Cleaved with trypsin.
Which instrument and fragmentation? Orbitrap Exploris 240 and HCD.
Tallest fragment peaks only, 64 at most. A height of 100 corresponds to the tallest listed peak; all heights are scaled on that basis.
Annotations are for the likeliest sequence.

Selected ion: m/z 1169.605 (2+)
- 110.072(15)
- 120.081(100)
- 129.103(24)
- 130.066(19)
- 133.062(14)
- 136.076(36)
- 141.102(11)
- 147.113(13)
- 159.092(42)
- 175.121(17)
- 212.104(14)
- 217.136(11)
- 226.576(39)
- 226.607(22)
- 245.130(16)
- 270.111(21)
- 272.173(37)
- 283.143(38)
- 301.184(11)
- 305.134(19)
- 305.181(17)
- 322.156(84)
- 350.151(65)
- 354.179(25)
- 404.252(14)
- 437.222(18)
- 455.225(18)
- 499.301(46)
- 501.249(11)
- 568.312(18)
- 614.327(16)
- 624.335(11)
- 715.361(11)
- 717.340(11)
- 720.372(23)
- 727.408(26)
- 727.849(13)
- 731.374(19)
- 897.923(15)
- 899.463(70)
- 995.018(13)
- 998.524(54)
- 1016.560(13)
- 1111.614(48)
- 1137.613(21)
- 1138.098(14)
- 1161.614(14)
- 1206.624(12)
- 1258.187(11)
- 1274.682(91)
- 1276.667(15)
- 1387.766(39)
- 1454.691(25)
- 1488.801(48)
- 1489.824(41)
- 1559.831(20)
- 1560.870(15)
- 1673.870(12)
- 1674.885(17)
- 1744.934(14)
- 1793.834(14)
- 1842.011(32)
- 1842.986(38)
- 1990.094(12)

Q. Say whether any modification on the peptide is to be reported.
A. No.

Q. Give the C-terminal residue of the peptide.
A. The residue is arginine (R).

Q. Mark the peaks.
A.
F immonium: 120.08
y11: 1274.68
a2: 322.16
y8: 899.46
b2: 350.15
y9: 998.52
y10: 1111.61
y13: 1488.80
y4: 499.30
W immonium: 159.09
y12: 1387.77
internal-PAN: 283.14
y2: 272.17
Y immonium: 136.08
y6: 727.41
internal-PANA: 354.18
y14: 1559.83
internal-PANATL: 568.31
internal-PANAT: 455.23
y15 13C: 1674.89
y1: 175.12
y5: 614.33
internal-FP: 245.13
y16: 1744.93
y18++: 995.02
y15: 1673.87
internal-FP-CO: 217.14

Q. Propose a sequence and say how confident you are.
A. WYFPANATLYIVGDIDNIPR
Chance of being right: 0.99

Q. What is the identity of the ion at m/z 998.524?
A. m/z 998.524 is y9: the last 9 residues (VGDIDNIPR), charge 1+.